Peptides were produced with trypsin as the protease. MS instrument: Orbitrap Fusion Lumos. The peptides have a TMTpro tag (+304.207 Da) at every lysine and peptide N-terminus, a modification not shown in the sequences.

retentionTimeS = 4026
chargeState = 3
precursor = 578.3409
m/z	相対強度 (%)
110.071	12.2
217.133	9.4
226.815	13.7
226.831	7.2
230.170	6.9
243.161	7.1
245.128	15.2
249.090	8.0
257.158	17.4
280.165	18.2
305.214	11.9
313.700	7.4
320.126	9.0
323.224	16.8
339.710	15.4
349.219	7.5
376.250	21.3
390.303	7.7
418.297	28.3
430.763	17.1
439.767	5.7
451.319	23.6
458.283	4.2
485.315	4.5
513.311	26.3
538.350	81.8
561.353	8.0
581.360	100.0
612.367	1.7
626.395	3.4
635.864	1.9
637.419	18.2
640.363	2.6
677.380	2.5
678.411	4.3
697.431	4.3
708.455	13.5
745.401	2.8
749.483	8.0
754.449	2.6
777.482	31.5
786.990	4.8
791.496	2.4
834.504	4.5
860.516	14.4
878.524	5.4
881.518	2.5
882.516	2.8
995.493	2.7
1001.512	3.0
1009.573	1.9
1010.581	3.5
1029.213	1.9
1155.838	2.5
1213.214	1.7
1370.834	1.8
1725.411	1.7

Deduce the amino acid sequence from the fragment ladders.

The uncharged mass of the precursor at m/z 578.3409 (3+) is 1732.001 Da.

For the y series, read from the C-terminus and start from water plus a proton (19.018):
y1 451.319: +432.301 = K(+304.21)
y2 538.350: +87.031 = S
y3 637.419: +99.069 = V
y4 708.455: +71.036 = A
Mass difference, last y ion to MH+: 1024.55 = a stretch of undetermined residues

Starting from a proton (1.007), the b series reads from the N-terminus:
b1 418.297: +417.290 = L/I with the terminal +304.21
b2 581.360: +163.063 = Y
b3 678.411: +97.051 = P
b4 777.482: +99.071 = V
b5 878.524: +101.042 = T

From b 878.524, y 708.455 and the neutral mass: 147.04 = M(+15.99)

Spectrum assigned to LYPVTM[+15.9949]AVSK (calc. 1732.009 Da). These steps cannot tell L from I.

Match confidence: near certain
Assignments: 249.090: internal TM[+15.9949] | 305.214: tag ion | 320.126: internal TM[+15.9949]A | 390.303: a1 | 418.297: b1 | 451.319: y1 | 538.350: y2 | 581.360: b2 | 637.419: y3 | 678.411: b3 | 708.455: y4 | 749.483: a4 | 777.482: b4 | 791.496: y5-64 | 860.516: b5-18 | 878.524: b5